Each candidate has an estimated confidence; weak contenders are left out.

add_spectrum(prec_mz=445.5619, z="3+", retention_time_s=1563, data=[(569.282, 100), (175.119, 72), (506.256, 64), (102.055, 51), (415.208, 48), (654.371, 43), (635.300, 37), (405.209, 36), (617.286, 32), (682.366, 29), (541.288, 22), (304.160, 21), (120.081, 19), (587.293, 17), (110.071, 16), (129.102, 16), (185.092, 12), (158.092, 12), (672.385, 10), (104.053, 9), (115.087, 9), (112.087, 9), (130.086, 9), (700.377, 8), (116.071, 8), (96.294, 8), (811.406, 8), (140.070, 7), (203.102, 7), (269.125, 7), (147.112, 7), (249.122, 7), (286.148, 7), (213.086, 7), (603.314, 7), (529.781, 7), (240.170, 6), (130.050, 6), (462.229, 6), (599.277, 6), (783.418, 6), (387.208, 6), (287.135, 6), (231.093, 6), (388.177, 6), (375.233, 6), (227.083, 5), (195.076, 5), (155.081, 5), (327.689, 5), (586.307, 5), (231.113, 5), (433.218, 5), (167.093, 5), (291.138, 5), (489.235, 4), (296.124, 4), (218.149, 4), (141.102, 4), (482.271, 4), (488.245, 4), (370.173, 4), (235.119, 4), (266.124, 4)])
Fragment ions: 102.055 is a1, 112.087 is R-17 immonium, 120.081 is F immonium, 155.081 is internal-PG, 158.092 is y1-17, 175.119 is y1, 185.092 is internal-TT-18, 203.102 is internal-TT, 249.122 is a2, 286.148 is y2-18, 287.135 is y2-17, 304.160 is y2, 405.209 is y3, 433.218 is b3, 488.245 is y4-18, 489.235 is y4-17, 506.256 is y4, 529.781 is y9^2, 569.282 is b5-18, 587.293 is b5, 603.314 is y10^2, 617.286 is y5-18, 635.300 is y5, 672.385 is a6, 682.366 is b6-18, 700.377 is b6, 811.406 is b7-18
Putative peptide: EFRPGIETTER
How sure: 99%
Close rivals: none
Modified residues: none
Formula: C57H91N17O20
Theoretical neutral mass: 1333.6626 Da
Bonds covered: 9 of 10
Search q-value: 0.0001
Organism: Escherichia coli
Observed mass: 1333.664 Da
Order taken from the database: P4-G5

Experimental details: This one is from Escherichia coli. enzyme=trypsin. Mass spectrometer Q Exactive, fragmentation HCD.